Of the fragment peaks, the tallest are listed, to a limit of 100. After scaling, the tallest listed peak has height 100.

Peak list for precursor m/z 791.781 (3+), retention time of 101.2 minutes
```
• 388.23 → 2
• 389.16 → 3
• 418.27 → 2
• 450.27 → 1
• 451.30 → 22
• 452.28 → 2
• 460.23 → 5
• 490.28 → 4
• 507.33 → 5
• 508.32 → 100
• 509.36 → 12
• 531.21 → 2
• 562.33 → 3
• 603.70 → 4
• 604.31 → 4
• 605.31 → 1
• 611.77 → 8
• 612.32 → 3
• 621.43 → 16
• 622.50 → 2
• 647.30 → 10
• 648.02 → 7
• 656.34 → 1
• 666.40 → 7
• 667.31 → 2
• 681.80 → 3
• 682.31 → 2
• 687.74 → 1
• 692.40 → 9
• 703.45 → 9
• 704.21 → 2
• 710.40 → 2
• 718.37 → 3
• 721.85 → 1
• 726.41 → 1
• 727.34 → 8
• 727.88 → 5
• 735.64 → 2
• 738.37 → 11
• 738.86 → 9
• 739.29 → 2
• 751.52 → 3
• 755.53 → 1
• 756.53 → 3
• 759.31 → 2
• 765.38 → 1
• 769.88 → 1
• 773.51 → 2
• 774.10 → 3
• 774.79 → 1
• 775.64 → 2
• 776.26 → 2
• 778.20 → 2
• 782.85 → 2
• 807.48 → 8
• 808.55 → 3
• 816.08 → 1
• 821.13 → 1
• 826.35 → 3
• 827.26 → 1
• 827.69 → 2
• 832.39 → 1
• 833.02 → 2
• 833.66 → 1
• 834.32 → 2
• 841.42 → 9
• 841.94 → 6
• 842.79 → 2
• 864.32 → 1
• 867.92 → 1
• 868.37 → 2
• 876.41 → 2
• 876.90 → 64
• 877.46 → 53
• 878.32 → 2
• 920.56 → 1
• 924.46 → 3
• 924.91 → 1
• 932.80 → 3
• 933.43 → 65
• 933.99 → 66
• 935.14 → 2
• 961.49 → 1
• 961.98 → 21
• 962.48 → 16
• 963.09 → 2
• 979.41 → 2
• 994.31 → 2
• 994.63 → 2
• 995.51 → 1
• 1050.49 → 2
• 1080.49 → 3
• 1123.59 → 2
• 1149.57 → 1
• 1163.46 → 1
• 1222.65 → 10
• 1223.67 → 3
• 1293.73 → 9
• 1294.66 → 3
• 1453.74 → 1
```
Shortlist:
1. [TMTpro]-LSVVSGFEVAC[Carbamidomethyl]LDALGK[TMTpro], 0.99
Monoisotopic mass: 2372.3271 Da; Bond coverage: 10 of 16; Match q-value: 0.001
Assignments: 451.30 -> y1 | 452.28 -> y1 iso1 | 490.28 -> y2-18 | 508.32 -> y2 | 509.36 -> y2 iso1 | 562.33 -> b8^2 | 611.77 -> b9^2 | 621.43 -> y3 | 622.50 -> y3 iso1 | 647.30 -> b10^2 | 692.40 -> y4 | 703.45 -> b4 | 718.37 -> b11-18^2 | 727.34 -> b11^2 | 807.48 -> y5 | 808.55 -> y5 iso1 | 841.42 -> b13^2 | 876.90 -> b14^2 | 924.46 -> b15-18^2 | 933.99 -> b15^2 | 961.98 -> b16^2 | 1080.49 -> y7 | 1123.59 -> b8 | 1222.65 -> b9 | 1223.67 -> b9 iso1 | 1293.73 -> b10 | 1294.66 -> b10 iso1

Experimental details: The sample analysed here came from Streptomyces formicae. Recorded for this sample: material: whole-cell biomass; medium: SFM agar; time: 5 days growth. The proteins had been digested by trypsin. The instrument in this experiment was Orbitrap Eclipse; ions were fragmented by CID. The fragment scans are low resolution (about ±0.5 m/z).